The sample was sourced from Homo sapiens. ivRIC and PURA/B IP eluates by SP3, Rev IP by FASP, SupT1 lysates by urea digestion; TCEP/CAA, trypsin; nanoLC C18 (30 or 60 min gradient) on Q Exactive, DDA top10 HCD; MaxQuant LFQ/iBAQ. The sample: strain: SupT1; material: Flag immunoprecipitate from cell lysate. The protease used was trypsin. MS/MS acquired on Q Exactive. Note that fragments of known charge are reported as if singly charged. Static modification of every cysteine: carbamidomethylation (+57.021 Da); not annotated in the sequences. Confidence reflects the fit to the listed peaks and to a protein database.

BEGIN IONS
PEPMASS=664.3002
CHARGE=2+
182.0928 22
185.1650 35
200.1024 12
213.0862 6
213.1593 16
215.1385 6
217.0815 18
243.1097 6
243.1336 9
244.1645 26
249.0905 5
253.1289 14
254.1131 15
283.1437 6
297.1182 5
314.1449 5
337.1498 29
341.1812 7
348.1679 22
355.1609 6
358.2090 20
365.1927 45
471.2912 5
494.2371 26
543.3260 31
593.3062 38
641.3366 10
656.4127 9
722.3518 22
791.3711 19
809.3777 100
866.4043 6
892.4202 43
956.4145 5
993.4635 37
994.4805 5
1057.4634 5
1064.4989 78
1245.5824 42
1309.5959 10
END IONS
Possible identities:
1. QAATM(ox)SEVEW(kyn)R [probable, 90%]
Mods: oxidation on M5 and oxidation to kynurenine on W10 | Elemental formula: C54H86N16O21S | Theoretical neutral mass: 1326.5874 Da | Bonds covered: 8 of 10 | From protein: Signal recognition particle subunit SRP68 (SRP68, Q9UHB9) | Position in protein: 289-299 | Order not shown by the fragments: Q1-A2, W10-R11
Assigned peaks: b2-H2O+ at 182.0928; b2+ at 200.1024; internal-SE at 217.0815; internal-TM(ox) at 249.0905; b3-H2O+ at 253.1289; b3-NH3+ at 254.1131; y2-NH3+ at 348.1679; b4-NH3+ at 355.1609; y2+ at 365.1927; y3+ at 494.2371; y4+ at 593.3062; y5+ at 722.3518; y6-H2O+ at 791.3711; y6+ at 809.3777; y7-CH4SO+ at 892.4202; y7+ at 956.4145; y8-CH4SO+ at 993.4635; y8+ at 1057.4634; y9-CH4SO+ at 1064.4989